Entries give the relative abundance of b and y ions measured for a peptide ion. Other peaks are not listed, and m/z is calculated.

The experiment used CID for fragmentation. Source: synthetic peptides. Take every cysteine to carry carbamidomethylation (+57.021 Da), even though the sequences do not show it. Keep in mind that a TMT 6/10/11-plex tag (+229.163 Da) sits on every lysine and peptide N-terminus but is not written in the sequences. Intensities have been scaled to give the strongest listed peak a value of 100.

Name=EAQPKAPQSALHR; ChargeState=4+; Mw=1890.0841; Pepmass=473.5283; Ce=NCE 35
542.332 = 100 [b6++], 404.725 = 49 [y7++], 506.813 = 44 [b5++], 430.250 = 32 [b2], 583.331 = 24 [y5],
808.442 = 20 [y7], 558.308 = 15 [b3], 445.268 = 12 [y10+++], 425.262 = 11 [y3], 440.243 = 8 [y8++],
496.299 = 8 [y4], 655.361 = 7 [b4], 667.399 = 7 [y10++], 248.653 = 5 [y4++], 312.178 = 5 [y2],
511.633 = 5 [y12+++], 790.464 = 5 [b11++], 711.390 = 4 [y6], 175.119 = 3 [y1], 733.922 = 3 [b10++],
292.169 = 2 [y5++], 359.213 = 2 [b1], 572.998 = 2 [b12+++], 698.403 = 2 [b9++], 213.135 = 1 [y3++],
356.198 = 1 [y6++], 412.917 = 1 [y9+++], 879.480 = 1 [y8]

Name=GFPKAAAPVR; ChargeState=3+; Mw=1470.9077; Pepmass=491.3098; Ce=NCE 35
551.345 = 100 [b7++], 649.405 = 94 [b9++], 515.826 = 32 [b6++], 519.835 = 28 [y8++], 599.871 = 19 [b8++],
175.119 = 16 [y1], 444.789 = 13 [b4++], 434.260 = 12 [b2], 480.308 = 12 [b5++], 593.369 = 8 [y9++],
442.277 = 4 [y4], 513.314 = 4 [y5], 287.192 = 3 [b1], 371.240 = 3 [y3], 584.352 = 3 [y6],
471.308 = 2 [y7++]

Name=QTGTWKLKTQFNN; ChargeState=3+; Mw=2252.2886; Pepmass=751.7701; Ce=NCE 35
1004.103 = 100 [b11++], 948.541 = 58 [y12++], 816.016 = 50 [b8++], 580.845 = 46 [b6++], 637.387 = 35 [b7++],
725.943 = 31 [y8++], 930.569 = 31 [b10++], 358.229 = 23 [b1], 866.540 = 19 [b9++], 898.017 = 19 [y11++],
980.536 = 15 [y6], 1093.620 = 15 [y7], 459.276 = 12 [b2], 623.278 = 12 [y5], 803.425 = 12 [b5],
516.298 = 8 [b3], 617.346 = 8 [b4], 869.506 = 8 [y10++], 1273.767 = 8 [b7], 818.982 = 4 [y9++],
1160.683 = 4 [b6]